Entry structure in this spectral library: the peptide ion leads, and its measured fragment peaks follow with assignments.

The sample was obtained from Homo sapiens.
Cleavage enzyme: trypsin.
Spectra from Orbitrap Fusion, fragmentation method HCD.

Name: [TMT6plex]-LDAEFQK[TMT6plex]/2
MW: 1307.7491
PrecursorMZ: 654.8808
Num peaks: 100
120.081 48 imm. F
124.087 13
133.043 15
136.075 123
156.123 12
157.132 12
158.093 34
158.131 16
159.090 30
171.094 13
173.149 46
175.118 192
175.156 49
176.159 57
186.152 55
188.159 101
201.124 16
226.256 26
226.288 20
229.167 19
230.170 999 intact tag
248.180 118
259.138 46
273.213 13
276.166 14
301.206 14
301.244 13
313.243 15
315.258 118 a1
316.113 19 int. DAE
329.239 14
330.177 16
330.271 12
331.217 12
343.253 122 b1
345.200 15
359.212 18
360.282 16
376.275 231 y1
386.296 15
398.295 23
426.292 24
457.276 16
458.280 350 b2
473.329 37
487.305 31 y2-NH3
494.278 14
501.324 25 a3
504.334 116 y2
527.340 33
529.317 93 b3
552.314 35
553.315 37
597.376 16
626.408 30
630.367 66 a4
632.373 23
645.865 25
646.366 29 parent-NH3^2+
651.402 148 y3
658.360 219 b4
694.361 14
719.389 16
755.451 66
756.451 88
777.438 48 a5
780.441 72 y4
805.428 114 b5
809.372 13
822.460 20
823.446 12
850.473 11
851.481 173 y5
881.481 15
882.470 31
891.516 17
905.495 30 a6
906.485 16
918.517 30
919.513 67
933.488 88 b6
949.481 21 y6-NH3
950.504 21
951.501 66
966.506 128 y6
980.540 12
981.543 28
1032.610 19
1077.592 12
1078.597 82
1079.594 110
1089.614 14
1106.605 15
1107.608 17
1132.611 36
1133.611 64
1134.609 68
1149.627 96
1150.629 287
1151.628 472
Probability correct: 0.99